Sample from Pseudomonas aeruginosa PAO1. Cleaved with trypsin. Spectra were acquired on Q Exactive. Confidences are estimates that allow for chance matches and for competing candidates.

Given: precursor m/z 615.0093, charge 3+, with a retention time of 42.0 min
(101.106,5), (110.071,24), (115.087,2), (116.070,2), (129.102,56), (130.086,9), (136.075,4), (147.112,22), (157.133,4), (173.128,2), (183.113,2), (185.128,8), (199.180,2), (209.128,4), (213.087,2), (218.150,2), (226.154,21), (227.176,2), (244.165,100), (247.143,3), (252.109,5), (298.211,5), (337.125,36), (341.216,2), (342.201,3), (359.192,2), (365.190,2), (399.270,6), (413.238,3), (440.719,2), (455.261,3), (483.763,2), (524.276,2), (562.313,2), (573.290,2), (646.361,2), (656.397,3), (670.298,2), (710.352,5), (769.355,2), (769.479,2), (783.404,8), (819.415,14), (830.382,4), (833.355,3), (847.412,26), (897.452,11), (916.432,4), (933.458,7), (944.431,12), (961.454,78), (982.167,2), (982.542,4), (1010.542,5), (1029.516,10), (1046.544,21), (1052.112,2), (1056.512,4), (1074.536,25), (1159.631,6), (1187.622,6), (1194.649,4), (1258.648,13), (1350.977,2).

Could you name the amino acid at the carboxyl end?
K = lysine.

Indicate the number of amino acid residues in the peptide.
Number of residues: 16.

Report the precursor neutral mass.
1842.006 Da, obtained as 3 × (m/z − 1.00728).

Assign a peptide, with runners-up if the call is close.
KYGM[Oxidation]TLHNIIAILDPK - 0.99

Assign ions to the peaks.
147.11 is y1; 244.17 is y2; 359.19 is y3; 656.40 is y6; 769.48 is y7; 710.35 is b6; 847.41 is b7; 961.45 is b8; 1074.54 is b9; 1187.62 is b10; 1258.65 is b11; 129.10 is y1-H2O; 130.09 is y1-NH3; 226.15 is y2-H2O; 830.38 is b7-NH3; 897.45 is b8-CH4SO; 944.43 is b8-NH3; 1010.54 is b9-CH4SO; 101.11 is a1; 819.42 is a7; 933.46 is a8; 1046.54 is a9; 1159.63 is a10; 157.13 is int IA-CO; 185.13 is int IA; 199.18 is int II-CO; 213.09 is int DP; 227.18 is int II; 252.11 is int HN; 298.21 is int IIA; 341.22 is int NII; 342.20 is int ILD; 365.19 is int LHN; 413.24 is int AILD; 110.07 is immonium H; 136.08 is immonium Y

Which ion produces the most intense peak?
m/z 244.165 represents y2, namely the last 2 residues (PK), charge 1+.

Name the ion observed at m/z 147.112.
The ion observed at m/z 147.112 is y1. It represents the last residue (K), charge 1+.

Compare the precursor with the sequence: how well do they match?
m/z (calc) = 615.0097; error = -0.7 ppm.

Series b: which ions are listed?
b6, b7, b8, b9, b10 and b11.